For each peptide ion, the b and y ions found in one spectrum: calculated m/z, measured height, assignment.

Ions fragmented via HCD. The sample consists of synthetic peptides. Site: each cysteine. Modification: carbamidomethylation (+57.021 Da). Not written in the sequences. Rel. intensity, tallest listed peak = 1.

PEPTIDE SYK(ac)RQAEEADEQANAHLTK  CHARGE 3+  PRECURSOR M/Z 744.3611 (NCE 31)
<pre>
147.113=0.360 (y1)
248.160=0.430 (y2)
251.103=0.140 (b2)
361.245=0.190 (y3)
388.706=0.140 (b6²⁺)
453.227=0.110 (b7²⁺)
498.303=0.130 (y4)
517.749=0.150 (b8²⁺)
577.309=0.130 (b4)
610.781=0.530 (b10²⁺)
683.383=0.510 (y6)
754.421=1.000 (y7)
776.405=0.380 (b6)
882.479=0.470 (y8)
905.448=0.700 (b7)
1034.490=0.540 (b8)
1105.527=0.180 (b9)
1126.549=0.500 (y10)
1197.586=0.340 (y11)
1220.554=0.620 (b10)
1349.597=0.320 (b11)
</pre>

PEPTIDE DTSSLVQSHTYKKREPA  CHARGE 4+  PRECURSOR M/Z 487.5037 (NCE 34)
<pre>
187.108=0.160 (y2)
217.082=0.420 (b2)
300.677=0.020 (y5²⁺)
364.724=0.040 (y6²⁺)
377.209=0.020 (y9³⁺)
406.219=0.020 (y10³⁺)
446.256=0.030 (y7²⁺)
448.905=0.040 (y11³⁺)
472.251=0.110 (y4)
481.928=0.290 (y12³⁺)
496.780=0.100 (y8²⁺)
504.230=0.010 (b5)
519.623=0.180 (y13³⁺)
548.634=0.140 (y14³⁺)
565.309=0.210 (y9²⁺)
577.644=0.140 (y15³⁺)
600.346=0.140 (y5)
608.825=0.540 (y10²⁺)
611.327=0.010 (y16³⁺)
672.855=0.760 (y11²⁺)
722.389=1.000 (y12²⁺)
728.441=0.050 (y6)
778.931=0.310 (y13²⁺)
822.447=0.090 (y14²⁺)
891.505=0.070 (y7)
992.552=0.060 (y8)
1129.611=0.020 (y9)
1216.643=0.020 (y10)
</pre>

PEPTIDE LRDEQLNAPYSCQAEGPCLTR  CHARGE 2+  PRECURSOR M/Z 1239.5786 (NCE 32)
<pre>
175.119=0.264 (y1)
270.192=0.126 (b2)
276.167=0.057 (y2)
385.219=0.425 (b3)
389.251=0.057 (y3)
514.262=0.264 (b4)
642.321=0.092 (b5)
646.334=0.103 (y5)
703.356=1.000 (y6)
755.405=0.103 (b6)
769.840=0.046 (y13²⁺)
832.398=0.069 (y7)
869.448=0.241 (b7)
903.435=0.115 (y8)
940.485=0.310 (b8)
1191.525=0.092 (y10)
1200.601=0.092 (b10)
1278.557=0.103 (y11)
1287.633=0.034 (b11)
1447.663=0.046 (b12)
1538.673=0.460 (y13)
1575.722=0.046 (b13)
1609.710=0.138 (y14)
1646.759=0.046 (b14)
1723.753=0.103 (y15)
1775.802=0.368 (b15)
1832.823=0.069 (b16)
1836.837=0.057 (y16)
1964.895=0.069 (y17)
</pre>

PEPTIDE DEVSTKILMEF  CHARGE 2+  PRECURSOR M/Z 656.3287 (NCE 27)
<pre>
166.086=0.982 (y1)
245.077=1.000 (b2)
295.129=0.089 (y2)
344.145=0.179 (b3)
426.169=0.107 (y3)
431.177=0.054 (b4)
539.253=0.054 (y4)
573.789=0.054 (b10²⁺)
773.404=0.196 (b7)
780.432=0.089 (y6)
886.488=0.339 (b8)
968.512=0.500 (y8)
1017.529=0.214 (b9)
1067.581=0.196 (y9)
1146.571=0.268 (b10)
</pre>

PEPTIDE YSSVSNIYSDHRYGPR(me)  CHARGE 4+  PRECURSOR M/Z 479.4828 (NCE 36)
<pre>
172.108=0.020 (y3²⁺)
189.135=0.100 (y1)
251.103=0.040 (b2)
286.187=0.020 (y2)
338.135=0.010 (b3)
343.209=0.020 (y3)
400.220=1.000 (y6²⁺)
501.249=0.230 (y8²⁺)
506.272=0.100 (y4)
582.781=0.420 (y9²⁺)
639.323=0.110 (y10²⁺)
696.344=0.080 (y11²⁺)
739.860=0.200 (y12²⁺)
789.395=0.020 (y13²⁺)
</pre>

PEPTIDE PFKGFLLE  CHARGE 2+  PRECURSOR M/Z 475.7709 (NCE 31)
<pre>
148.060=0.920 (y1)
245.128=0.210 (b2)
261.145=0.570 (y2)
345.702=0.170 (b6²⁺)
373.223=0.240 (b3)
374.229=0.050 (y3)
402.244=0.040 (b7²⁺)
430.245=0.080 (b4)
577.313=0.170 (b5)
578.318=0.060 (y5)
690.397=1.000 (b6)
706.413=0.250 (y6)
803.481=0.170 (b7)
853.482=0.220 (y7)
</pre>

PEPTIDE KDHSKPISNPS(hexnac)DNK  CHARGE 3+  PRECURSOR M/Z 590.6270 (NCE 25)
<pre>
147.113=0.060 (y1)
244.129=0.160 (b2)
261.156=1.000 (y2)
381.188=0.050 (b3)
468.220=0.060 (b4)
504.267=0.040 (b9²⁺)
596.315=0.390 (b5)
755.363=0.450 (b12²⁺)
763.876=0.260 (y12²⁺)
812.384=0.040 (b13²⁺)
821.389=0.270 (y13²⁺)
1007.527=0.150 (b9)
</pre>

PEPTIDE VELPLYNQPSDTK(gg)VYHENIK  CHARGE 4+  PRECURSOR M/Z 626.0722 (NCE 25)
<pre>
147.113=0.020 (y1)
229.118=0.520 (b2)
342.202=0.130 (b3)
439.255=0.040 (b4)
503.282=0.020 (y4)
515.595=0.180 (y12³⁺)
552.339=0.120 (b5)
596.295=0.020 (y14³⁺)
623.333=0.050 (y9²⁺)
640.341=0.020 (y5)
650.650=0.010 (y15³⁺)
680.846=0.050 (y10²⁺)
688.345=0.010 (y16³⁺)
710.016=0.010 (b17³⁺)
720.695=0.700 (y17³⁺)
724.362=0.080 (y11²⁺)
758.390=0.310 (y18³⁺)
772.889=1.000 (y12²⁺)
801.404=0.020 (y19³⁺)
803.405=0.040 (y6)
836.918=0.030 (y13²⁺)
893.940=0.080 (y14²⁺)
957.504=0.030 (b8)
975.471=0.100 (y15²⁺)
1032.013=0.030 (y16²⁺)
1080.540=0.020 (y17²⁺)
</pre>

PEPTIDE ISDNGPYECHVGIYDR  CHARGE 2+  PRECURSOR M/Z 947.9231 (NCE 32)
<pre>
175.119=0.460 (y1)
201.123=0.050 (b2)
290.146=0.150 (y2)
316.150=0.050 (b3)
430.193=0.030 (b4)
453.209=0.490 (y3)
487.215=0.070 (b5)
510.240=0.030 (y8²⁺)
566.293=0.110 (y4)
574.761=0.050 (y9²⁺)
623.315=1.000 (y5)
656.293=0.040 (y10²⁺)
704.819=0.480 (y11²⁺)
722.383=0.430 (y6)
733.330=0.440 (y12²⁺)
790.352=0.330 (y13²⁺)
847.865=0.190 (y14²⁺)
859.442=0.410 (y7)
876.373=0.040 (b8)
891.381=0.260 (y15²⁺)
1019.473=0.550 (y8)
1148.515=0.340 (y9)
1173.463=0.130 (b10)
1272.531=0.100 (b11)
1311.579=0.140 (y10)
1329.553=0.060 (b12)
1408.631=0.300 (y11)
1442.637=0.050 (b13)
1465.653=0.160 (y12)
1579.696=0.050 (y13)
1694.723=0.030 (y14)
1720.727=0.030 (b15)
</pre>

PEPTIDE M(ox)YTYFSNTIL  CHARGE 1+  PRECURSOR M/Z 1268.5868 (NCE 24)
<pre>
311.106=0.079 (b2)
412.154=0.079 (b3)
547.309=0.053 (y5)
575.217=0.145 (b4)
694.377=0.118 (y6)
722.285=0.566 (b5)
809.317=0.276 (b6)
857.440=0.184 (y7)
923.360=0.290 (b7)
958.488=0.118 (y8)
1024.408=0.987 (b8)
1137.492=1.000 (b9)
</pre>

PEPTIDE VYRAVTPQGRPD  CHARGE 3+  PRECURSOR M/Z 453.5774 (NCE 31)
<pre>
134.045=0.050 (y1)
231.098=0.100 (y2)
245.642=0.020 (b4²⁺)
263.139=0.020 (b2)
295.176=0.020 (b5²⁺)
335.169=0.700 (y6²⁺)
345.700=0.040 (b6²⁺)
385.693=0.030 (y7²⁺)
387.199=0.020 (y3)
394.227=0.030 (b7²⁺)
419.240=0.100 (b3)
444.220=0.620 (y4)
490.277=0.190 (b4)
548.797=0.090 (y10²⁺)
572.279=0.480 (y5)
589.346=0.470 (b5)
630.328=0.210 (y11²⁺)
669.331=1.000 (y6)
690.393=0.450 (b6)
770.379=0.050 (y7)
</pre>

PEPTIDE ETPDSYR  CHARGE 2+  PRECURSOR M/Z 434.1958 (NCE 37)
<pre>
175.119=0.670 (y1)
231.098=0.020 (b2)
319.151=0.450 (y5²⁺)
338.182=0.040 (y2)
425.214=0.850 (y3)
540.241=1.000 (y4)
637.294=0.660 (y5)
</pre>

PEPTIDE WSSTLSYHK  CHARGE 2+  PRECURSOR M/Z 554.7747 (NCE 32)
<pre>
147.113=0.140 (y1)
274.119=0.240 (b2)
284.172=0.420 (y2)
418.219=0.060 (y7²⁺)
447.235=0.120 (y3)
534.267=0.380 (y4)
647.351=0.230 (y5)
748.399=0.260 (y6)
835.431=0.950 (y7)
922.463=1.000 (y8)
962.437=0.020 (b8)
</pre>

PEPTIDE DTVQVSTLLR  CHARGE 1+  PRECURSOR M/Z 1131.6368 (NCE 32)
<pre>
175.119=0.460 (y1)
217.082=0.050 (b2)
288.203=0.070 (y2)
316.150=0.110 (b3)
401.287=0.060 (y3)
444.209=0.320 (b4)
502.335=0.060 (y4)
543.277=0.250 (b5)
589.367=0.060 (y5)
630.309=0.040 (b6)
688.435=0.070 (y6)
731.357=0.030 (b7)
816.494=0.030 (y7)
844.441=0.040 (b8)
915.562=0.040 (y8)
957.525=0.020 (b9)
1016.610=1.000 (y9)
</pre>